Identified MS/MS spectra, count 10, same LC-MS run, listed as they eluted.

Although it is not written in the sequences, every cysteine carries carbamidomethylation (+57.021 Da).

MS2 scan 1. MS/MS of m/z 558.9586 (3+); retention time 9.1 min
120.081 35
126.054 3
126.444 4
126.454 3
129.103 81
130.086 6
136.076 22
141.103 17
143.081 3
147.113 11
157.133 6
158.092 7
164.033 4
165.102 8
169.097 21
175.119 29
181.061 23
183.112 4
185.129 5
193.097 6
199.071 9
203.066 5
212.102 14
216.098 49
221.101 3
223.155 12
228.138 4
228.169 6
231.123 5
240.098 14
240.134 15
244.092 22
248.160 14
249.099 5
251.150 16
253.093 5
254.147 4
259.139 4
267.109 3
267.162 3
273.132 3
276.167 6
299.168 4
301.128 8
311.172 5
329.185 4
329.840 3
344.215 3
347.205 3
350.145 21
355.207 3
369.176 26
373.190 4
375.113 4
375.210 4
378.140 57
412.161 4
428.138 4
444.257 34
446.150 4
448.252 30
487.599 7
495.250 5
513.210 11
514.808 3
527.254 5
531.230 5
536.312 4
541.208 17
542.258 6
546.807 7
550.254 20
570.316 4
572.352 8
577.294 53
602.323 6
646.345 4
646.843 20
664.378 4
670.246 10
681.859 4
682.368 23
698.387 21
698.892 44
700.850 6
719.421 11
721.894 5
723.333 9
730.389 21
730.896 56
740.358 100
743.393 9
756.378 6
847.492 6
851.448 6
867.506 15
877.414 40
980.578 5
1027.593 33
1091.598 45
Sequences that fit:
1. SQPAAEPM[Oxidation]KFKPATR [0.99]
Marked peaks:
- 120.081: imm(F)
- 158.092: y1-NH3
- 165.102: y3-H2O(2+)
- 175.119: y1
- 199.071: b2-NH3
- 216.098: b2
- 240.134: int(PAA)
- 259.139: y2-NH3
- 276.167: y2
- 347.205: y3
- 369.176: int(PAAE)
- 373.190: int(PM[Oxidation]K)
- 444.257: y4
- 572.352: y5
- 646.345: y11(2+)
- 681.859: y12(2+)
- 698.387: y13-CH4SO(2+)
- 719.421: y6
- 730.389: y13(2+)
- 1091.598: y9

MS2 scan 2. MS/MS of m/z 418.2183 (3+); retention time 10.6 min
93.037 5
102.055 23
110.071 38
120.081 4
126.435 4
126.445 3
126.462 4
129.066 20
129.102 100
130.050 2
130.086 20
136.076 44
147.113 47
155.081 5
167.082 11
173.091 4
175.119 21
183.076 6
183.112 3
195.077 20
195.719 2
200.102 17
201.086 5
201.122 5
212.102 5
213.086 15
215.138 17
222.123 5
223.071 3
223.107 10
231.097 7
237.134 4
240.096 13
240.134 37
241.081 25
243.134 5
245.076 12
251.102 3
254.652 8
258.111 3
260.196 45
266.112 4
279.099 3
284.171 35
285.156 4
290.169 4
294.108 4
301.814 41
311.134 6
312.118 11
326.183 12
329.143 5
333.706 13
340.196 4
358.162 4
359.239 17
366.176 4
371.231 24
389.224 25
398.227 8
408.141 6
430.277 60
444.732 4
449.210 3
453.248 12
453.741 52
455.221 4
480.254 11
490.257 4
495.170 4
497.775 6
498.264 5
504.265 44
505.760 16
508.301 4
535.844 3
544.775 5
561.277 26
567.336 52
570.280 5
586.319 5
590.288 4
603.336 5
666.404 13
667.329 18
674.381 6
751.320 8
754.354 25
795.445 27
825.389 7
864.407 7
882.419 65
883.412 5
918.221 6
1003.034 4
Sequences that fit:
1. IEKGASYDEIK [0.99]
Marked peaks:
- 102.055: imm(E)
- 129.102: y1-H2O
- 130.086: y1-NH3
- 136.076: imm(Y)
- 147.113: y1
- 215.138: a2
- 243.134: b2
- 260.196: y2
- 358.162: int(DEI)
- 371.231: b3
- 408.141: int(YDE)
- 495.170: int(SYDE)
- 504.265: y4
- 505.760: y9(2+)
- 561.277: y10-H2O(2+)
- 570.280: y10(2+)
- 586.319: b6
- 667.329: y5
- 754.354: y6
- 825.389: y7
- 864.407: b8
- 882.419: y8

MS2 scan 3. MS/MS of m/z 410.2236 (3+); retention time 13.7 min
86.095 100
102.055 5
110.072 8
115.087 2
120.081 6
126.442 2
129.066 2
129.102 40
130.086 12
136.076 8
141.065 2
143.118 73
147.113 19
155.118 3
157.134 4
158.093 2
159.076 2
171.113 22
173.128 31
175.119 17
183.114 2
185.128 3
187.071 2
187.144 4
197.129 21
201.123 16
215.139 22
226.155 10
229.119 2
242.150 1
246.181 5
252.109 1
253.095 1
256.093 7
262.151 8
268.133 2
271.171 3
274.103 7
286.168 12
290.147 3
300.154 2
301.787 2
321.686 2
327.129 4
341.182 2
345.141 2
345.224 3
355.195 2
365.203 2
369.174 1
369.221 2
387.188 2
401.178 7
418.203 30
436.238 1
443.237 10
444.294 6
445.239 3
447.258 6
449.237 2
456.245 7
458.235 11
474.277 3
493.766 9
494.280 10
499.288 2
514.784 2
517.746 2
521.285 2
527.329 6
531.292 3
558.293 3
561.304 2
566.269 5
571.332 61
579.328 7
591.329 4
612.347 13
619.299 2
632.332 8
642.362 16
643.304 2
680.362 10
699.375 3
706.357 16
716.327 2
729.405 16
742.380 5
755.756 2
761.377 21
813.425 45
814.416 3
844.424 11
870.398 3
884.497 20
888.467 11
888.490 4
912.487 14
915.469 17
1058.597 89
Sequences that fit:
1. LSIADSAPGNRK [0.90]
Marked peaks:
- 86.095: imm(L/I)
- 129.102: y1-H2O
- 130.086: y1-NH3
- 147.113: y1
- 173.128: a2
- 183.114: b2-H2O
- 201.123: b2
- 256.093: int(ADS-H2O)
- 274.103: int(ADS)
- 286.168: y5(2+)
- 300.154: int(IAD)
- 321.686: y6(2+)
- 345.141: int(ADSA)
- 365.203: y7(2+)
- 387.188: int(SIAD)
- 449.237: y9-H2O(2+)
- 458.235: y9(2+)
- 474.277: y4
- 514.784: y10(2+)
- 558.293: y11(2+)
- 571.332: y5
- 642.362: y6
- 729.405: y7
- 844.424: y8
- 915.469: y9
Probable co-eluting peptide: AVAVLRGDSNVK [z=3] - b2 171.113, b3 242.150, y2 246.181, y4 447.258, y6 619.299, y8 888.490, y10 1058.597

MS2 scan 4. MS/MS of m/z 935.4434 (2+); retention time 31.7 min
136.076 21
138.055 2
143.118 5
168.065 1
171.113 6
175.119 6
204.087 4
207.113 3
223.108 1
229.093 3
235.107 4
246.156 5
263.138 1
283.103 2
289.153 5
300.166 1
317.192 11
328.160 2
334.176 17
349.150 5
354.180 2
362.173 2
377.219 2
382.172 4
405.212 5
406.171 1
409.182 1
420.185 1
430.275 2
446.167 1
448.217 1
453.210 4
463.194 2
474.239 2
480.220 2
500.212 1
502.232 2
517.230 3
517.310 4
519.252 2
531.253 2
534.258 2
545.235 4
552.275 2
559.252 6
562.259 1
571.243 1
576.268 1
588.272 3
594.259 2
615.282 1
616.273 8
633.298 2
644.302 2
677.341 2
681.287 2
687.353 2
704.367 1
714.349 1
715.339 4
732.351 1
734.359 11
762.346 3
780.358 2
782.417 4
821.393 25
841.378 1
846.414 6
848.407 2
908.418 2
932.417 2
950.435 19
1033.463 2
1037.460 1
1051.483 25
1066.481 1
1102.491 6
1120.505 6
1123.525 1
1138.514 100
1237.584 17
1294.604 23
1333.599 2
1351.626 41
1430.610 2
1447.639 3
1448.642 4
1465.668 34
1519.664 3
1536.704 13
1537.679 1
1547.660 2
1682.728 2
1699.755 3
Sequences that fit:
1. AVYANGGVSTESGCSIAAR [0.99]
Marked peaks:
- 136.076: imm(Y)
- 143.118: a2
- 171.113: b2
- 175.119: y1
- 207.113: int(YA-CO)
- 229.093: int(NGG)
- 235.107: int(YA)
- 246.156: y2
- 263.138: int(VY)
- 300.166: y3-NH3
- 317.192: y3
- 328.160: int(NGGV)
- 334.176: b3
- 349.150: int(YAN)
- 377.219: a4
- 405.212: b4
- 406.171: int(YANG)
- 430.275: y4
- 448.217: int(VYAN)
- 502.232: b5-NH3
- 517.310: y5
- 519.252: b5
- 559.252: b6-NH3
- 615.282: b7-H2O
- 616.273: b7-NH3
- 633.298: b7
- 677.341: y6
- 714.349: b8-H2O
- 715.339: b8-NH3
- 734.359: y7
- 821.393: y8
- 841.378: y17-H2O(2+)
- 932.417: y9-H2O
- 950.435: y9
- 1033.463: y10-H2O
- 1051.483: y10
- 1120.505: y11-H2O
- 1138.514: y11
- 1237.584: y12
- 1294.604: y13
- 1351.626: y14
- 1448.642: y15-NH3
- 1465.668: y15
- 1536.704: y16
- 1682.728: y17-NH3
- 1699.755: y17

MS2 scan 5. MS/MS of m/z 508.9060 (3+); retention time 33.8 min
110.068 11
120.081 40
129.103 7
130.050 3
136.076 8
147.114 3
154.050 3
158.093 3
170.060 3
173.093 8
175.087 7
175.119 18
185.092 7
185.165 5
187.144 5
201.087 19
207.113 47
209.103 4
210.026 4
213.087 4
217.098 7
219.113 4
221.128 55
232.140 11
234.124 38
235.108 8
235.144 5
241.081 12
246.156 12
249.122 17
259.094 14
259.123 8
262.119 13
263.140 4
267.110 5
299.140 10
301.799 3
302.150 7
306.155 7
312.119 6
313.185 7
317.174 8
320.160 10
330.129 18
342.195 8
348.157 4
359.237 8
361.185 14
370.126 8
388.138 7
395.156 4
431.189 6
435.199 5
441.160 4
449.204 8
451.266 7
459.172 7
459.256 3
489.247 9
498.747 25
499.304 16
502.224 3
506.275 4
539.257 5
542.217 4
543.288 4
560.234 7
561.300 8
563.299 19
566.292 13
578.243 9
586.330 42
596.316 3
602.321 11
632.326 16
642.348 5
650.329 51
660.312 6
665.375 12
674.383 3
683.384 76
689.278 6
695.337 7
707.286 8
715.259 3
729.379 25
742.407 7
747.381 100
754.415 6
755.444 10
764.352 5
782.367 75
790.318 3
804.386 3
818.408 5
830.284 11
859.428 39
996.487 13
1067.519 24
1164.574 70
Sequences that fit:
1. TFAEEEAPSGM[Oxidation]LAR [0.99]
Marked peaks:
- 120.081: imm(F)
- 158.093: y1-NH3
- 175.119: y1
- 221.128: a2
- 246.156: y2
- 249.122: b2
- 302.150: b3-H2O
- 312.119: int(AEE-H2O)
- 320.160: b3
- 330.129: int(AEE)
- 348.157: int(FAE)
- 359.237: y3
- 431.189: b4-H2O
- 449.204: b4
- 459.172: int(AEEE)
- 489.247: y4-NH3
- 506.275: y4
- 560.234: b5-H2O
- 563.299: y5
- 578.243: b5
- 586.330: y6-CH4SO
- 632.326: y6-H2O
- 650.329: y6
- 683.384: y7-CH4SO
- 689.278: b6-H2O
- 707.286: b6
- 729.379: y7-H2O
- 747.381: y7
- 754.415: y8-CH4SO
- 818.408: y8

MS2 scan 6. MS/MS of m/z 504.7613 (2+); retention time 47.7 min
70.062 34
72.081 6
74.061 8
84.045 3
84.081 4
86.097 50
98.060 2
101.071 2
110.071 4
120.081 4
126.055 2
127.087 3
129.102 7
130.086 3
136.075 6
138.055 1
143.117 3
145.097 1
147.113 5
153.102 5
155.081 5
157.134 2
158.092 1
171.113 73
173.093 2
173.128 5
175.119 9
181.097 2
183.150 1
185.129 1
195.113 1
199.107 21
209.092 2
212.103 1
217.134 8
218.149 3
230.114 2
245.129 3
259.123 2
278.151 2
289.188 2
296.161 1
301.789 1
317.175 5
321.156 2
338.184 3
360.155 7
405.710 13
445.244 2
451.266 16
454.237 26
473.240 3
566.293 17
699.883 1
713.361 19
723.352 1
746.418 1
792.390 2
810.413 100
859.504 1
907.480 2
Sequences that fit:
1. TPPFDIYR [0.99]
Marked peaks:
- 74.061: a1
- 86.097: imm(L/I)
- 120.081: imm(F)
- 136.075: imm(Y)
- 158.092: y1-NH3
- 171.113: a2
- 175.119: y1
- 181.097: b2-H2O
- 195.113: int(PP)
- 199.107: b2
- 217.134: int(PF-CO)
- 245.129: int(PF)
- 278.151: b3-H2O
- 296.161: b3
- 321.156: y2-NH3
- 338.184: y2
- 360.155: int(PFD)
- 405.710: y6(2+)
- 451.266: y3
- 454.237: y7(2+)
- 473.240: int(PFDI)
- 566.293: y4
- 713.361: y5
- 810.413: y6

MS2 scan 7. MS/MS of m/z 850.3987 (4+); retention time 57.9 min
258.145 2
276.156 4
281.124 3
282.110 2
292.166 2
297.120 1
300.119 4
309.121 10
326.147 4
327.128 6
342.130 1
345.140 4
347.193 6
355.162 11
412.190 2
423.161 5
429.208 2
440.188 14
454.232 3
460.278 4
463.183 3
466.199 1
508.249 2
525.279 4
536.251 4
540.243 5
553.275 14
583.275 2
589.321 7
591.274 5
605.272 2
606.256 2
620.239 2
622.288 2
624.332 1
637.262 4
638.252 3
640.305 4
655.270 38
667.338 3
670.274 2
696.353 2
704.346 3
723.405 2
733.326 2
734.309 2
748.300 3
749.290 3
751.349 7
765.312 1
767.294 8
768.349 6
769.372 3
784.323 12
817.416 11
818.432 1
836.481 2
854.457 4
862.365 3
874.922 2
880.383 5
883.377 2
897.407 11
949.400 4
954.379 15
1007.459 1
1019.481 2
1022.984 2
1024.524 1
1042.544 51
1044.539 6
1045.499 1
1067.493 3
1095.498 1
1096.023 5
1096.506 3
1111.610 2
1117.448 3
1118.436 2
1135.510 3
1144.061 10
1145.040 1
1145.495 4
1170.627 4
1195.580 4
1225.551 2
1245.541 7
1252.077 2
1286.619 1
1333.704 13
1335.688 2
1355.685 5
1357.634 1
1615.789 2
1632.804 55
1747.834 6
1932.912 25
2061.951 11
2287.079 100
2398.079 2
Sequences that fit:
1. [Acetyl]-STNPNNNISQPGAEGQDPSDYKPQLDEIAEK [0.99]
Marked peaks:
- 258.145: y2-H2O
- 276.156: y2
- 282.110: int(DPS-H2O)
- 292.166: int(YK)
- 300.119: int(DPS)
- 326.147: int(NPN)
- 327.128: b3-H2O
- 345.140: b3
- 347.193: y3
- 355.162: int(PGAE)
- 429.208: int(NNIS)
- 440.188: int(NPNN)
- 454.232: int(PQLD)
- 460.278: y4
- 463.183: int(PSDY)
- 540.243: int(PGAEGQ)
- 553.275: int(PNNNI)
- 583.275: y15(3+)
- 589.321: y5
- 591.274: int(PSDYK)
- 640.305: int(PNNNIS)
- 670.274: b6
- 696.353: int(PQLDEI)
- 704.346: y6
- 767.294: b7-NH3
- 784.323: b7
- 817.416: y7
- 880.383: b8-NH3
- 897.407: b8
- 1022.984: y18-NH3(2+)
- 1024.524: y9-H2O
- 1042.544: y9
- 1095.498: y20(2+)
- 1135.510: y21-NH3(2+)
- 1144.061: y21(2+)
- 1170.627: y10
- 1333.704: y11
- 1615.789: y14-NH3
- 1632.804: y14
- 1747.834: y15
- 1932.912: y17
- 2061.951: y18
- 2287.079: y21
- 2398.079: y22-NH3
Probable co-eluting peptide: KFAQEHLPEDPM[Oxidation]FQLVSQVYK [z=3] - y5 624.332, y6 723.405, b7 854.457, y9 1111.610, b10 1195.580

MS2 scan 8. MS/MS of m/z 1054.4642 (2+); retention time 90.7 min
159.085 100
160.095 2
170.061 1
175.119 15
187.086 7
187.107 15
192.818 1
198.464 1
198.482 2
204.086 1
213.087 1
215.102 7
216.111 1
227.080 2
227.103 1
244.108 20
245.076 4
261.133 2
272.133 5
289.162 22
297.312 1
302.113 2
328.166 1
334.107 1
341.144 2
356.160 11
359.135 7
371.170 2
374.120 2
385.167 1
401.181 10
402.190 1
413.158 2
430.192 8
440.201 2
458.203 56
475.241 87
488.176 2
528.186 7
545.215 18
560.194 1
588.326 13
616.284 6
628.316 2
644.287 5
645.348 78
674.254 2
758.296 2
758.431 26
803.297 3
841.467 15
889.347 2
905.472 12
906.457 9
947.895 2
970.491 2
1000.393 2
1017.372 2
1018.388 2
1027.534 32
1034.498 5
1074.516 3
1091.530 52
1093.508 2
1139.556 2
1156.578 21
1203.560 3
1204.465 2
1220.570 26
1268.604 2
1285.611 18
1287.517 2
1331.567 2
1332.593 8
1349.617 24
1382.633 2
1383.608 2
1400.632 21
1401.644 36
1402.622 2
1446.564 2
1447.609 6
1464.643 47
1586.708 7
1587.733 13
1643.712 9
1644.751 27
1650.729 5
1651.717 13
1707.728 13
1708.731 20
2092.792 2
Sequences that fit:
1. DVWGWDEEGEM[Oxidation]IGIWNR [0.99]
Marked peaks:
- 175.119: y1
- 187.107: a2
- 215.102: b2
- 216.111: int(WG-CO)
- 244.108: int(WG)
- 245.076: int(DE)
- 272.133: y2-NH3
- 289.162: y2
- 302.113: int(WD)
- 334.107: int(GEM[Oxidation])
- 359.135: int(GWD)
- 374.120: int(DEE)
- 401.181: b3
- 458.203: b4
- 475.241: y3
- 488.176: int(GWDE)
- 545.215: int(WGWD)
- 588.326: y4
- 616.284: a5
- 628.316: y5-NH3
- 644.287: b5
- 645.348: y5
- 758.431: y6
- 841.467: y7-CH4SO
- 905.472: y7
- 1027.534: y9-CH4SO
- 1091.530: y9
- 1156.578: y10-CH4SO
- 1220.570: y10
- 1285.611: y11-CH4SO
- 1332.593: y11-NH3
- 1349.617: y11
- 1447.609: y12-NH3
- 1464.643: y12
- 1650.729: y13
- 1707.728: y14
- 1708.731: y14 M+1

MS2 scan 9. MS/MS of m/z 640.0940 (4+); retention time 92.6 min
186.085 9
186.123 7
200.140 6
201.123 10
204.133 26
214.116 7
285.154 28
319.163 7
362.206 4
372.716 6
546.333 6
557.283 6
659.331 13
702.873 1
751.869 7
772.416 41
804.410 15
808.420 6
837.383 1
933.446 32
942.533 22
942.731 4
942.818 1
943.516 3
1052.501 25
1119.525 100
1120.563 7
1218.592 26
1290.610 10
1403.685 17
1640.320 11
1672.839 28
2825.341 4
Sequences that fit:
1. GKDLTSGLLGLVNAVWEEEKVDGK [0.99]
Marked peaks:
- 186.085: int(NA)
- 186.123: b2
- 204.133: y2
- 214.116: int(VN)
- 285.154: int(VNA)
- 319.163: y3
- 546.333: y5
- 659.331: b7
- 751.869: y13(2+)
- 772.416: b8
- 804.410: y7
- 808.420: y14(2+)
- 933.446: y8
- 942.533: b10
- 1119.525: y9
- 1218.592: y10
- 1403.685: y12
- 1672.839: y15

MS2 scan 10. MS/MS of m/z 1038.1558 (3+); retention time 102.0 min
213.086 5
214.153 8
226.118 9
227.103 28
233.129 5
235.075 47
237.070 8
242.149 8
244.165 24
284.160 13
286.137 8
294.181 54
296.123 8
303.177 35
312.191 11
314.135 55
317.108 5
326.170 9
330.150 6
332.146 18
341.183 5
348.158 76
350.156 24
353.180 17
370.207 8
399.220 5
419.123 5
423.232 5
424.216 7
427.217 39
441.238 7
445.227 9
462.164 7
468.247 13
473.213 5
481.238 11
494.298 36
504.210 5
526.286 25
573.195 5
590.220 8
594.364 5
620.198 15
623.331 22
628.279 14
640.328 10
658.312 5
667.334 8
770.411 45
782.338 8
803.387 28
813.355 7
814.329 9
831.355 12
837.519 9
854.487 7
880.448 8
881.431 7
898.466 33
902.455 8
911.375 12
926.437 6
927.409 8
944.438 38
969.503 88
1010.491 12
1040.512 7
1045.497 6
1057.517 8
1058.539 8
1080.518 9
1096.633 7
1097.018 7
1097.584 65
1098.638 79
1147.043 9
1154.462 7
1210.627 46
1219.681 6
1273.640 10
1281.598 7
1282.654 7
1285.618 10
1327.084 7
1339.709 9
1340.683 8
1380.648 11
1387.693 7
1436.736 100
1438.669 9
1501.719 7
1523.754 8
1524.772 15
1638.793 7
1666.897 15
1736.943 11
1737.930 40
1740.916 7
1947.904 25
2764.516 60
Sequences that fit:
1. QLQAGM[Oxidation]ADLLGDMDNSPELQAQFESIFK [0.99]
Marked peaks:
- 214.153: a2
- 227.103: int(PE)
- 242.149: b2
- 286.137: int(LGD)
- 294.181: y2
- 296.123: int(SPE-H2O)
- 314.135: int(SPE)
- 317.108: int(DNS)
- 353.180: b3-NH3
- 370.207: b3
- 399.220: int(DLLG)
- 419.123: int(GDMD)
- 423.232: b4-H2O
- 424.216: b4-NH3
- 427.217: int(SPEL)
- 441.238: b4
- 468.247: int(PELQ)
- 481.238: b5-NH3
- 494.298: y4
- 623.331: y5
- 628.279: b6-NH3
- 667.334: int(PELQAQ)
- 770.411: y6
- 813.355: b8-H2O
- 814.329: b8-NH3
- 831.355: b8
- 880.448: y7-H2O
- 881.431: y7-NH3
- 898.466: y7
- 926.437: b9-H2O
- 927.409: b9-NH3
- 944.438: b9
- 969.503: y8
- 1040.512: b10-NH3
- 1057.517: b10
- 1080.518: y9-NH3
- 1097.584: y9
- 1210.627: y10
- 1339.709: y11
- 1436.736: y12
- 1523.754: y13

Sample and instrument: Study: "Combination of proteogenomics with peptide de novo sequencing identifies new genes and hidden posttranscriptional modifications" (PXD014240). The sample originates from Sordaria macrospora. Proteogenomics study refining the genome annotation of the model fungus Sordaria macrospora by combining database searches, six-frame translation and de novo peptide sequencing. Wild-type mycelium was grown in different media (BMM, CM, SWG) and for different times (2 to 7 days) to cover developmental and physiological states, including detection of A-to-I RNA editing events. Experimental condition: strain: R19027 (wild type); genotype: wild type; genome: PRJNA391581; material: mycelium; time: 7 days; medium: BMM liquid medium; method: trypsin digestion, pH 8. Peptides were produced with trypsin as the protease.